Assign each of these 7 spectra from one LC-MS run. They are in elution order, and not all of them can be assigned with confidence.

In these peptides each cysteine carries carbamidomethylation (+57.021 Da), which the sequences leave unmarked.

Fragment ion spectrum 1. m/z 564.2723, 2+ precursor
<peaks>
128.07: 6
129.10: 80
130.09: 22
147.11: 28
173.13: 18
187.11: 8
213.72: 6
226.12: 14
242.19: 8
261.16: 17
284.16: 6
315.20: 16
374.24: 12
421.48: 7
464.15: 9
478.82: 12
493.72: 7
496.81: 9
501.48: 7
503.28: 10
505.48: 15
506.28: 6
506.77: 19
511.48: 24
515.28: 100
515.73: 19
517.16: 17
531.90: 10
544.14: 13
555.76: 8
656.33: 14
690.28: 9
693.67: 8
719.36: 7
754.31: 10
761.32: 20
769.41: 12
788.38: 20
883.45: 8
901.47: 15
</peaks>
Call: KIS[+79.9663]TEDINK
Conf.: strong
Lower-ranked matches: -
Modified residues: phosphorylation on S3; Molecular formula: C44H79N12O20P; Monoisotopic mass: 1126.5271 Da; Share of listed intensity explained: 55%; Protein: Cyclin-dependent kinase 16 (CDK16, Q00536)
Assignments: 147.11 (y(1)), 261.16 (y(2)), 374.24 (y(3)), 719.36 (y(6)), 242.19 (b(2)), 754.31 (b(6)), 129.10 (y(1)-18), 130.09 (y(1)-17), 788.38 (y(7)-98), 901.47 (y(8)-98), 656.33 (b(6)-98), 769.41 (b(7)-98), 883.45 (b(8)-98), 515.28 (parent-98^2+), 555.76 (parent-17^2+)

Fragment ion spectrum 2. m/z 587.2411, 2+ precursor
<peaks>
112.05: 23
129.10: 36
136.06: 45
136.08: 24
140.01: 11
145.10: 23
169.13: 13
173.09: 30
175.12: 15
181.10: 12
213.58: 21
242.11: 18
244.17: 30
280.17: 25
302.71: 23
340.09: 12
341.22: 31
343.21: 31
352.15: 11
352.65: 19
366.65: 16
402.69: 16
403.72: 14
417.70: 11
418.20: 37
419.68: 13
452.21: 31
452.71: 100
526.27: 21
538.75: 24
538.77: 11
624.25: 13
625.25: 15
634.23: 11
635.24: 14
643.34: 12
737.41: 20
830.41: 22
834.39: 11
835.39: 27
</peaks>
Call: TAS[+79.9663]PINS[+79.9663]PAR
Conf.: very strong
Lower-ranked matches: -
Modified residues: phosphorylation on S3 and phosphorylation on S7; Molecular formula: C42H74N14O21P2; Monoisotopic mass: 1172.4628 Da; Share of listed intensity explained: 24%; Protein: Fibronectin type III and SPRY domain-containing protein 1 (FSD1, Q9BTV5)
Assignments: 175.12 (y(1)), 343.21 (y(3)), 624.25 (y(5)), 834.39 (y(7)), 417.70 (y(7)^2+), 173.09 (b(2)), 340.09 (b(3)), 526.27 (y(5)-98), 452.21 (y(8)-98^2+), 242.11 (b(3)-98), 145.10 (a(2))

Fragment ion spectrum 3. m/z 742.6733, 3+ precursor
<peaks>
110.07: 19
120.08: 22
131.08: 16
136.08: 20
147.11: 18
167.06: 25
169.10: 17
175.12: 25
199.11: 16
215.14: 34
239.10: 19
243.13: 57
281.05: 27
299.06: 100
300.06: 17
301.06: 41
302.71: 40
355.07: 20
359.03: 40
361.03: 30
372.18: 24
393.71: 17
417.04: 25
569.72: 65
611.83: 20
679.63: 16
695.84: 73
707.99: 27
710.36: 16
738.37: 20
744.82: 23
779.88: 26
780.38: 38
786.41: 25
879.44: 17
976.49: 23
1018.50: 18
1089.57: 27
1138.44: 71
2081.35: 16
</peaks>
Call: LEEPTPAPSTSYS[+79.9663]PQADSLR
Conf.: strong
Lower-ranked matches: -
Modified residues: phosphorylation on S13; Molecular formula: C92H145N24O38P; Monoisotopic mass: 2224.9889 Da; Share of listed intensity explained: 34%; Protein: Tight junction protein 1 (TJP1, Q07157)
Assignments: 175.12 (y(1)), 786.41 (y(7)), 393.71 (y(7)^2+), 744.82 (y(13)^2+), 243.13 (b(2)), 372.18 (b(3)), 738.37 (b(7)), 1018.50 (y(9)-98), 695.84 (y(13)-98^2+), 779.88 (y(15)-98^2+), 215.14 (a(2)), 136.08 (Y immonium), 780.38 (y(15)-98^2+ isotope)

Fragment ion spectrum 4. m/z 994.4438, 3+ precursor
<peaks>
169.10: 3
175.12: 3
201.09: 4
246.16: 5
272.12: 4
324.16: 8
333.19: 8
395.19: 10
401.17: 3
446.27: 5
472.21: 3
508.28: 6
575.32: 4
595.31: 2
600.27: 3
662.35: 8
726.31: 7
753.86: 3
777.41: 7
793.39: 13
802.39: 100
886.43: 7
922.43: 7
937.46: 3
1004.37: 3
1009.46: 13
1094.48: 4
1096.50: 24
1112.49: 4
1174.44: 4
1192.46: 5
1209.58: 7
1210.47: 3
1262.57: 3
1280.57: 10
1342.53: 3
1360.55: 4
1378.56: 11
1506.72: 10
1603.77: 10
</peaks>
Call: AEAEAGAGS[+79.9663]PTSTPAPPEALSSEMSELSAR
Conf.: strong
Lower-ranked matches: -
Modified residues: phosphorylation on S9; Molecular formula: C119H194N33O52PS; Monoisotopic mass: 2980.3009 Da; Share of listed intensity explained: 93%; Protein: Calmodulin-regulated spectrin-associated protein 3 (CAMSAP3, Q9P1Y5)
Assignments: 175.12 (y(1)), 246.16 (y(2)), 333.19 (y(3)), 446.27 (y(4)), 575.32 (y(5)), 662.35 (y(6)), 793.39 (y(7)), 922.43 (y(8)), 1009.46 (y(9)), 1096.50 (y(10)), 1209.58 (y(11)), 1506.72 (y(14)), 753.86 (y(14)^2+), 1603.77 (y(15)), 802.39 (y(15)^2+), 886.43 (y(17)^2+), 201.09 (b(2)), 272.12 (b(3)), 401.17 (b(4)), 472.21 (b(5)), 600.27 (b(7)), 1210.47 (b(13)), 1378.56 (b(15)), 726.31 (b(9)-98), 1004.37 (b(11)-18), 1112.49 (b(13)-98), 1192.46 (b(13)-18), 1280.57 (b(15)-98), 1360.55 (b(15)-18), 169.10 (internal PA), 324.16 (internal PPE), 395.19 (internal APPE), 508.28 (internal PPEAL), 595.31 (internal PPEALS)

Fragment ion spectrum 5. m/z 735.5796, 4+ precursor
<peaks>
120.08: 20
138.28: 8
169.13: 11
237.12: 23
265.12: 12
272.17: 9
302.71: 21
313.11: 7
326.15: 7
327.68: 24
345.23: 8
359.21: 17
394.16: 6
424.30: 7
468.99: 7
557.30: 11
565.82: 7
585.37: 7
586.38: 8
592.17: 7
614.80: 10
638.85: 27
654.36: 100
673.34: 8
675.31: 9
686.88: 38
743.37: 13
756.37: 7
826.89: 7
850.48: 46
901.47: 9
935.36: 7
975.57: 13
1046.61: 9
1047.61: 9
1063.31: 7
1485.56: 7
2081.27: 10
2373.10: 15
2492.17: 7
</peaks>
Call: TYET[+79.9663]PPPS[+79.9663]PGLDPTFSNQPVPPDAVR
Conf.: moderate
Lower-ranked matches: TYET[+79.9663]PPPSPGLDPTFS[+79.9663]NQPVPPDAVR - very weak
Assignments (top candidate): 345.23 (y(3)), 557.30 (y(5)), 654.36 (y(6)), 327.68 (y(6)^2+), 850.48 (y(8)), 265.12 (b(2)), 394.16 (b(3)), 935.36 (b(8)-98), 237.12 (a(2)), 675.31 (internal PTFSNQ), 120.08 (F immonium)

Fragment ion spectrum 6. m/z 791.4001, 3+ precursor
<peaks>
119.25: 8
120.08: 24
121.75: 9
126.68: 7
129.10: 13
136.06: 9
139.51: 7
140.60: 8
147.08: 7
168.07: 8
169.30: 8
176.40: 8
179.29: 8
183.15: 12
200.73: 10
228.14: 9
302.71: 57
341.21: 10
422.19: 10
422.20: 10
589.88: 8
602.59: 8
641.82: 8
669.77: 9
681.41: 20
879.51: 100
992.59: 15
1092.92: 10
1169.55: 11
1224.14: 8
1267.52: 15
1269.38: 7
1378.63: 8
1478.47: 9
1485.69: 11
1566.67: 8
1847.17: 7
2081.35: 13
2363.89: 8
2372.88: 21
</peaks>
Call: ASLDSAGGSGSS[+79.9663]PILLPTPVVGGPR
Conf.: very weak
Lower-ranked matches: ASLDS[+79.9663]AGGSGSSPILLPTPVVGGPR - very weak; AS[+79.9663]LDSAGGSGSSPILLPTPVVGGPR - very weak; ASLDSAGGSGS[+79.9663]SPILLPTPVVGGPR - very weak
Assignments (top candidate): 681.41 (y(7)), 341.21 (y(7)^2+), 879.51 (y(9)), 992.59 (y(10)), 1267.52 (b(14)), 1169.55 (b(14)-98)

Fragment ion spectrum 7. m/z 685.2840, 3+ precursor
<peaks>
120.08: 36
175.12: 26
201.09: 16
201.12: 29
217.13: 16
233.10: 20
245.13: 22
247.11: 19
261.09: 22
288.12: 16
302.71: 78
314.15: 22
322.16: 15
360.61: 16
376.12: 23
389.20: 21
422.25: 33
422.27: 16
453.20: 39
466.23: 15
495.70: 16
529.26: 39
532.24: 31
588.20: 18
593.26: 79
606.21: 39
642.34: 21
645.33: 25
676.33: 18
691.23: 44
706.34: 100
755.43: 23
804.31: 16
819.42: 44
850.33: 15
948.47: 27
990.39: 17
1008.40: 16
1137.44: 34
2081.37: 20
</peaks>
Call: MEDTEPFSAELLS[+79.9663]AMM[+15.9949]R
Conf.: strong
Lower-ranked matches: -
Modified residues: phosphorylation on S13 and oxidation on M16; Molecular formula: C82H133N20O33PS3; Monoisotopic mass: 2052.8244 Da; Share of listed intensity explained: 68%; Protein: Guanine nucleotide-binding protein G(o) subunit alpha (GNAO1, P09471)
Assignments: 175.12 (y(1)), 322.16 (y(2)), 453.20 (y(3)), 691.23 (y(5)), 804.31 (y(6)), 261.09 (b(2)), 376.12 (b(3)), 606.21 (b(5)), 850.33 (b(7)), 1008.40 (b(9)), 1137.44 (b(10)), 389.20 (y(3)-64), 593.26 (y(5)-98), 706.34 (y(6)-98), 819.42 (y(7)-98), 948.47 (y(8)-98), 588.20 (b(5)-18), 990.39 (b(9)-18), 233.10 (a(2)), 201.09 (internal AE), 217.13 (internal PF-28), 245.13 (internal PF), 288.12 (internal SAE), 532.24 (internal PFSAE), 645.33 (internal PFSAEL), 120.08 (F immonium)

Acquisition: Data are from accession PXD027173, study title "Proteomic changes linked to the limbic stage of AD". Source species: Homo sapiens. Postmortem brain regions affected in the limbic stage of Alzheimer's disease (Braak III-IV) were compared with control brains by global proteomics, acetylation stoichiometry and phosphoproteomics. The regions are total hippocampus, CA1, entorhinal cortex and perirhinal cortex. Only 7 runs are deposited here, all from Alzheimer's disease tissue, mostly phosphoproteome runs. Sample details: material: brain tissue, perirhinal cortex; clinical group: Alzheimer's disease (Braak stage III-IV); extract: Fe(III)-IMAC phosphopeptide enrichment. Digestion enzyme: trypsin. Recorded with HCD fragmentation (instrument: Q Exactive HF).